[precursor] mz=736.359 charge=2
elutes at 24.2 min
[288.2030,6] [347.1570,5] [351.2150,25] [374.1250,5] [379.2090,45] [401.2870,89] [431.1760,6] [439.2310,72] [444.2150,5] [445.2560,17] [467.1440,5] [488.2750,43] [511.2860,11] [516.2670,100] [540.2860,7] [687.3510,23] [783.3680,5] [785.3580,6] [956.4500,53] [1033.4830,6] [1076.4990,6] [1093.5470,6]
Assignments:
- 439.2310: y4
- 540.2860: y5
- 687.3510: y6
- 956.4500: y9
- 379.2090: b4
- 516.2670: b5
- 785.3580: b8
- 1033.4830: b10
- 351.2150: a4
- 488.2750: a5
Candidate sequences:
* VAAHHPGDFTPSVH | probable
Mods: none
Bond coverage: 5 of 13
Neutral mass: 1470.703 Da
Residues the ladder does not order: V1-H4, P6-D8, P11-H14

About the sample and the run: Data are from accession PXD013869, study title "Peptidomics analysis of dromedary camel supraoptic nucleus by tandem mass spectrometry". Organism(s): Camelus dromedarius. Experimental condition: run type: fraction series; material: supraoptic nucleus; setting: winter; extract: aqueous 2,5-dihydroxybenzoic acid extract, C18 HPLC fraction. Measurement was carried out with no protease digestion. The mass spectrometer used for acquisition was impact HD.